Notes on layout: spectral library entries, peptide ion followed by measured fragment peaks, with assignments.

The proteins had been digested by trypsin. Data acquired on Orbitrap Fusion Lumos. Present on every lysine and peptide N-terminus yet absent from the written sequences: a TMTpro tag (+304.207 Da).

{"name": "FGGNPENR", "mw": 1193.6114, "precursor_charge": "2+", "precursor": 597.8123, "m_z": [175.119, 226.818, 226.834, 227.102, 230.170, 272.135, 289.162, 305.214, 341.146, 358.172, 424.287, 434.257, 445.222, 452.283, 455.224, 477.064, 480.223, 481.203, 498.230, 515.257, 525.251, 565.837, 566.326, 583.349, 589.299, 612.272, 652.372, 680.369, 686.317, 692.830, 726.308, 743.342, 745.443, 878.462, 883.398, 890.416, 906.462, 925.473, 947.428, 962.447, 963.438, 965.453, 970.536, 999.435, 1022.470, 1033.478, 1035.480, 1037.494, 1039.499, 1068.494, 1154.651, 1156.652], "int": [8.76, 21.08, 2.35, 1.96, 5.68, 6.81, 23.97, 4.84, 5.46, 3.17, 4.29, 7.91, 1.97, 6.04, 2.85, 1.80, 2.31, 4.80, 13.06, 11.69, 2.68, 1.74, 5.42, 3.45, 4.82, 4.47, 4.92, 26.78, 2.33, 1.44, 1.83, 10.69, 2.09, 2.10, 1.66, 5.83, 7.58, 1.32, 1.62, 1.74, 1.70, 6.52, 2.89, 1.69, 14.74, 28.90, 37.34, 37.85, 100.00, 6.01, 2.97, 6.13], "annotation": ["y1", "", "", "", "", "y2-NH3", "y2", "tag ion", "internal NPE", "", "a1", "", "", "b1", "", "", "", "", "y4-NH3", "y4", "", "", "b3", "", "precursor-NH3²⁺", "y5-NH3", "a4", "b4", "y6", "", "y7-NH3", "y7", "", "a6", "", "", "b6", "", "", "", "", "", "", "", "", "", "", "", "", "", "", ""]}
Confidence: 0.99

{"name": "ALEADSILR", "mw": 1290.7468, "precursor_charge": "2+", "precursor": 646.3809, "m_z": [175.118, 226.822, 230.170, 243.426, 253.094, 255.090, 257.087, 283.085, 285.080, 305.216, 348.257, 376.252, 412.128, 442.819, 451.320, 477.126, 483.166, 488.319, 499.827, 568.859, 612.295, 614.331, 618.380, 674.382, 728.503, 765.358, 803.421, 804.439, 873.457, 878.440, 891.463, 977.508, 1066.518, 1072.540, 1076.588, 1119.612, 1130.620, 1131.610, 1132.617, 1134.631, 1136.633, 1156.143], "int": [19.68, 100.00, 16.28, 4.74, 4.83, 72.15, 7.55, 31.88, 4.74, 13.25, 7.50, 5.79, 18.53, 5.33, 21.85, 7.29, 12.46, 33.30, 8.85, 14.53, 4.96, 7.31, 7.14, 6.72, 6.09, 15.62, 6.35, 12.96, 5.72, 7.65, 7.01, 8.77, 8.13, 7.21, 5.57, 11.32, 20.50, 9.52, 38.34, 41.75, 65.85, 8.21], "annotation": ["y1", "", "", "", "", "", "", "", "", "tag ion", "a1", "b1", "", "", "", "", "", "y4", "", "", "", "", "b3", "y6", "", "", "y7", "b5", "b6-H2O", "", "b6", "", "", "", "", "", "", "", "", "", "", ""]}
Confidence: 0.99

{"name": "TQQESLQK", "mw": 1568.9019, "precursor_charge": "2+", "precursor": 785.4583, "m_z": [174.600, 222.122, 226.816, 226.832, 230.169, 250.866, 358.212, 406.263, 408.238, 413.729, 445.019, 451.268, 451.320, 477.063, 579.380, 640.663, 662.376, 670.881, 745.415, 776.450, 776.941, 779.488, 791.419, 878.455, 908.537, 1119.591, 1155.925, 1300.301, 1408.777, 1410.767, 1412.779, 1414.792], "int": [10.29, 8.35, 100.00, 33.27, 10.92, 9.44, 11.42, 14.94, 9.02, 11.05, 9.75, 8.69, 31.07, 12.61, 23.24, 7.92, 21.51, 11.15, 11.70, 11.25, 14.66, 17.50, 20.09, 14.91, 13.94, 17.40, 9.89, 9.80, 32.07, 22.73, 25.95, 72.67], "annotation": ["", "", "", "", "", "", "", "b1", "", "", "", "", "y1", "", "y2", "", "b3", "", "", "precursor-H2O²⁺", "precursor-NH3²⁺", "y4", "b4", "b5", "y5", "b7", "", "", "", "", "", ""]}
Confidence: 0.99

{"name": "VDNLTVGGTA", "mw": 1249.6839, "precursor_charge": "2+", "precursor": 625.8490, "m_z": [159.076, 173.092, 191.102, 214.118, 216.097, 226.814, 226.830, 230.113, 230.170, 241.128, 274.187, 287.134, 297.155, 305.214, 315.166, 317.179, 351.212, 355.070, 359.725, 373.721, 376.287, 386.203, 397.722, 401.243, 404.282, 406.234, 406.727, 415.240, 415.734, 424.245, 442.265, 450.777, 464.774, 502.291, 519.309, 536.337, 605.356, 615.343, 619.371, 632.352, 633.352, 718.441, 746.436, 803.454, 812.445, 819.488, 829.473, 847.483, 860.935, 900.542, 902.522, 918.555, 928.542, 929.528, 946.554, 976.527, 977.528, 1003.572, 1060.596, 1078.570, 1089.572, 1091.580, 1093.578, 1095.591], "int": [7.32, 16.19, 13.05, 2.82, 8.49, 4.10, 3.98, 19.35, 3.02, 3.05, 13.55, 36.35, 3.03, 3.51, 3.92, 3.49, 1.58, 1.80, 1.61, 6.01, 4.55, 8.98, 6.70, 4.70, 23.54, 4.04, 29.08, 34.59, 5.43, 19.53, 5.00, 11.75, 4.56, 1.83, 28.49, 1.76, 3.91, 1.27, 1.31, 2.28, 100.00, 17.92, 57.23, 12.51, 2.85, 5.36, 64.55, 51.46, 1.13, 1.08, 2.77, 3.45, 8.68, 1.46, 7.71, 2.72, 5.00, 7.94, 4.15, 1.29, 2.71, 1.63, 5.00, 9.16], "annotation": ["internal GT", "y2-H2O", "y2", "internal VGG", "internal GGT", "", "", "y3-H2O", "", "", "", "y4-H2O", "", "tag ion", "internal TVGG", "", "", "", "", "", "a1", "y5-H2O", "", "", "b1", "", "", "", "", "", "", "", "", "", "b2", "", "a3", "b3-H2O", "", "", "b3", "a4", "b4", "", "", "a5", "b5-H2O", "b5", "", "", "", "a6", "b6-H2O", "b6-NH3", "b6", "", "", "b7", "b8", "", "", "", "", ""]}
Confidence: 0.99

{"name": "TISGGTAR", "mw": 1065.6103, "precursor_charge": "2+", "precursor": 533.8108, "m_z": [175.119, 221.084, 225.043, 226.812, 226.827, 229.129, 239.095, 246.156, 299.062, 300.062, 303.931, 305.217, 323.198, 332.941, 356.072, 360.028, 365.796, 406.263, 451.320, 461.246, 511.800, 519.349, 524.808, 548.278, 606.381, 639.402, 661.365, 720.423, 732.545, 762.411, 803.462, 821.471, 834.446, 835.449, 837.455, 863.456, 868.476, 889.460, 893.486, 894.483, 905.481, 907.482, 909.492, 910.511, 911.500, 911.606, 936.483, 1028.627], "int": [17.41, 8.36, 16.26, 5.77, 25.64, 5.15, 25.35, 4.04, 12.30, 12.86, 2.92, 2.86, 4.85, 2.78, 3.22, 4.24, 2.95, 10.87, 3.26, 3.99, 8.79, 6.25, 5.02, 3.65, 4.36, 5.06, 4.84, 9.86, 3.18, 4.13, 5.30, 10.44, 4.74, 5.66, 6.35, 8.55, 4.41, 7.83, 5.58, 9.91, 43.93, 100.00, 43.63, 6.02, 76.88, 5.87, 7.73, 20.55], "annotation": ["y1", "", "", "", "", "y2-NH3", "", "y2", "", "", "", "tag ion", "", "", "", "", "", "b1", "", "y5", "", "b2", "precursor-H2O²⁺", "y6", "b3", "", "y7", "b5", "", "", "b6-H2O", "b6", "", "", "", "", "", "", "", "", "", "", "", "", "", "", "", ""]}
Confidence: 0.99